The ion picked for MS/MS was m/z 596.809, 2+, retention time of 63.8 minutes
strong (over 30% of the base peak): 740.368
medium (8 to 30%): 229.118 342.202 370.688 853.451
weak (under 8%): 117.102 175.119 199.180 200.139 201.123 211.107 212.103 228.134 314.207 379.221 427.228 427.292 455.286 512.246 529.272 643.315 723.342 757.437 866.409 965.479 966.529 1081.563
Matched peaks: 866.409 y7, 965.479 y8 +V, 228.134 b2 +VQ, 211.107 b2-17, 200.139 a2
Shortlist: {"VQVC[Methylthio]LEQSLK": 0.60}
Neutral mass: 1191.603 Da

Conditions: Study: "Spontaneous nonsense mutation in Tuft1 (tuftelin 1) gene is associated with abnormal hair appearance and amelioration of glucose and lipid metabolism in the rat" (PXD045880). Organism of origin: Rattus norvegicus. Experimental condition: strain: BXH6 recombinant inbred; material: liver; genotype: Tuft1 nonsense mutant. Digestion of the proteins employed trypsin. How were the spectra acquired? On Orbitrap Exploris 480, using HCD.